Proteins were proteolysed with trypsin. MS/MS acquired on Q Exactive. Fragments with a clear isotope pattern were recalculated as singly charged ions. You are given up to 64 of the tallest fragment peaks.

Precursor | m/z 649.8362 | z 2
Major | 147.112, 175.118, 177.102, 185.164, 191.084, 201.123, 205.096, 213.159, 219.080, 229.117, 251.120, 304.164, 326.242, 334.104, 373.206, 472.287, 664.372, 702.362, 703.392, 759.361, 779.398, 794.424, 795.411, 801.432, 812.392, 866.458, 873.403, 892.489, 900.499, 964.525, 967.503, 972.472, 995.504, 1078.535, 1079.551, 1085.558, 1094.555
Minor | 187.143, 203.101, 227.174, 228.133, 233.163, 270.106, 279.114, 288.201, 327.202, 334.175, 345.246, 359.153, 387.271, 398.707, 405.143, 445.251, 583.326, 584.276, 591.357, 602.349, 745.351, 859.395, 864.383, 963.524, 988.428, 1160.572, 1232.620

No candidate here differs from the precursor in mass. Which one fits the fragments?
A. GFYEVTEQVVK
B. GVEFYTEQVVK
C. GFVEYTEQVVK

C - GFVEYTEQVVK. b and y ions matched in the spectrum: 6 for A, 5 for B and 9 for C.

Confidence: very high, 99%
Peak labels: 147.112 y1; 177.102 a2; 205.096 b2; 304.164 b3; 327.202 internal QVV; 345.246 y3; 359.153 internal TEQ; 602.349 y5; 703.392 y6; 866.458 y7; 995.504 y8; 1094.555 y9